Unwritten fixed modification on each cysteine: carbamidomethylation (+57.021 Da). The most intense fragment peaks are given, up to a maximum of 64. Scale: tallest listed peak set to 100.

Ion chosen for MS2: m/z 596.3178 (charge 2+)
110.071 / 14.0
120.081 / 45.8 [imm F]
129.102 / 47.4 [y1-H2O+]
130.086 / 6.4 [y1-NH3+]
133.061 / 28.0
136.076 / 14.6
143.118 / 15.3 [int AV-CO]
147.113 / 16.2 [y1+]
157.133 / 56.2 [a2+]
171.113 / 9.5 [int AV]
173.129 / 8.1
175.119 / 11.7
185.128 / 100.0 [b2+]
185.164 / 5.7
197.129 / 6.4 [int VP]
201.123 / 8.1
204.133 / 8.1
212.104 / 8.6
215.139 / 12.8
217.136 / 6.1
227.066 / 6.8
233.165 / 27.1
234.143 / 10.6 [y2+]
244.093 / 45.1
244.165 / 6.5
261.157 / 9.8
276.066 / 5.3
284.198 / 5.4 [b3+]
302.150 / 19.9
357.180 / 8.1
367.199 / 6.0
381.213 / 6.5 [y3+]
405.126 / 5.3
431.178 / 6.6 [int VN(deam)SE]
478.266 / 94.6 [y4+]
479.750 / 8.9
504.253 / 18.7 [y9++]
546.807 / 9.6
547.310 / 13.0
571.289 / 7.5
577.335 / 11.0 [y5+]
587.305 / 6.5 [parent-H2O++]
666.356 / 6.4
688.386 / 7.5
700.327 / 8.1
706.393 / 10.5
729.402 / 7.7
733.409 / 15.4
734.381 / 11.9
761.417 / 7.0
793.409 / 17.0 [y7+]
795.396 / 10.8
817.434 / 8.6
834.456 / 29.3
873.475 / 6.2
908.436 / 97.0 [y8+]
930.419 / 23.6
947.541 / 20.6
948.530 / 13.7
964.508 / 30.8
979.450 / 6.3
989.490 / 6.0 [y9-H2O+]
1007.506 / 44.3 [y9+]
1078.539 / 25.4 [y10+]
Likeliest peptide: IAVN(deam)SEVPFSK
Estimated confidence: near certain
Modified residues: deamidation on N4
Formula: C54H86N12O18
Calculated monoisotopic mass: 1190.6183 Da
Share of listed intensity explained: 55%
Backbone bonds with an ion: 9 of 10

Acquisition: Sample source (organism): Scophthalmus maximus. Sample conditions: material: liver lipid droplets; time: 48 hours post-injection; treatment: PBS injection (control). Cleavage enzyme: trypsin. Instrument used: Q Exactive HF. Fragmentation used: HCD.